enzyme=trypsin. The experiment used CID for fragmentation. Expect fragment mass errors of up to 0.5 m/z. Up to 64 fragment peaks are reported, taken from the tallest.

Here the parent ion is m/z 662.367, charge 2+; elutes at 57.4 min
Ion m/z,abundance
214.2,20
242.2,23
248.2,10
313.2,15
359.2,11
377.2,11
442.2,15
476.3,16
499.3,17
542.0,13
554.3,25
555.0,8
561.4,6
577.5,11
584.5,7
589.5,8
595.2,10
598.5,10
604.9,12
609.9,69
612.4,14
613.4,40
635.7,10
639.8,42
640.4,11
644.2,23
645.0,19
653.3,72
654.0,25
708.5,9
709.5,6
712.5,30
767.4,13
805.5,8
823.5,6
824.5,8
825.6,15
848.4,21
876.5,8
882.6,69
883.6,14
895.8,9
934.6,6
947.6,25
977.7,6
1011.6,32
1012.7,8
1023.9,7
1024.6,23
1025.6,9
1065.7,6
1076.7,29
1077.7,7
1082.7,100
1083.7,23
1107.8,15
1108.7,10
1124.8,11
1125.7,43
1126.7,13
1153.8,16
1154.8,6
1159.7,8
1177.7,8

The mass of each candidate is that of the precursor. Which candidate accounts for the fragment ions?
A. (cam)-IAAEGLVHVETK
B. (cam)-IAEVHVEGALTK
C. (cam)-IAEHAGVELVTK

A: (cam)-IAAEGLVHVETK.

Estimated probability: 85%
Fragment ions: y2 248.2, y3 377.2, y4 476.3, y5 613.4, y6 712.5, y7 825.6, y8 882.6, y9 1011.6, y10 1082.7, y10++ 542.0, y11 1153.8, y11++ 577.5, b2 242.2, b3 313.2, b5 499.3, b6 612.4, b8 848.4, b9 947.6, b10 1076.7, b11 1177.7, b11++ 589.5, y10-NH3 1065.7, b11-H2O 1159.7, a2 214.2, a6 584.5, b4 or y8++ 442.2, precursor-H2O++ 653.3, y8 iso1 883.6, y9 iso1 1012.7, b10 iso1 1077.7, y10 iso1 1083.7, y11 iso1 1154.8